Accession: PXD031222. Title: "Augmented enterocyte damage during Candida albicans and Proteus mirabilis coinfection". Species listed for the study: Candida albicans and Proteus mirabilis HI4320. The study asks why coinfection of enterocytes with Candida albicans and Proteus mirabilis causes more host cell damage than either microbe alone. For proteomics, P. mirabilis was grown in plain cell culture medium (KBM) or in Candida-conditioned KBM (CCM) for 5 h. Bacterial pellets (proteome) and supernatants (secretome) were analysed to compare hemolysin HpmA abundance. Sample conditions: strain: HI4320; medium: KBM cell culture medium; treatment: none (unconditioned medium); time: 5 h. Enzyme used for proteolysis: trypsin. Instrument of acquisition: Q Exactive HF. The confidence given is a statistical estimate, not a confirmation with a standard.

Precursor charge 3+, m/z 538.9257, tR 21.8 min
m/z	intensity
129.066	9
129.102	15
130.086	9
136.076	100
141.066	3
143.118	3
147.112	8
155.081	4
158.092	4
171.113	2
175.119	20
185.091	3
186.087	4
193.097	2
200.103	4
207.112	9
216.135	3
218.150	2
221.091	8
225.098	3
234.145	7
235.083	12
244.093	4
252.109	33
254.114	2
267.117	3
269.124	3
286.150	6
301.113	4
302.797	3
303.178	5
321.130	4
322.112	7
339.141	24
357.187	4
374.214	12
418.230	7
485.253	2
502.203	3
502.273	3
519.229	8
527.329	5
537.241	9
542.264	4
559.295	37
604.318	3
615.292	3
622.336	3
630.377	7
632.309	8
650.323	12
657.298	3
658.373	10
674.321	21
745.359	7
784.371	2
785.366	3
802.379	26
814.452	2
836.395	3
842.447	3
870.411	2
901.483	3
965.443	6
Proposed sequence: NHSPTLYGADGQAQR, probability 99%
Modifications: none
Bond coverage: 12 of 14
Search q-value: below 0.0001
Precursor neutral mass: 1613.755 Da
Stretches of unproven order: N1-H2, P4-T5
Fragment annotation: 129.066: int. GA; 136.076: imm(Y); 158.092: y1-NH3; 175.119: y1; 185.091: int. SP; 186.087: int. GQ; 193.097: int. YG-CO; 200.103: int. QA; 221.091: int. YG; 225.098: int. HS; 235.083: b2-NH3; 244.093: int. GAD; 252.109: b2; 269.124: b5++; 286.150: y2-NH3; 301.113: int. DGQ; 303.178: y2; 321.130: b3-H2O; 322.112: b3-NH3; 339.141: b3; 357.187: y3-NH3; 374.214: y3; 502.273: y4; 519.229: b5-H2O; 537.241: b5; 542.264: y5-NH3; 559.295: y5; 632.309: b6-H2O; 650.323: b6; 657.298: y6-NH3; 674.321: y6; 745.359: y7; 784.371: y8-H2O; 802.379: y8; 870.411: b8; 965.443: y9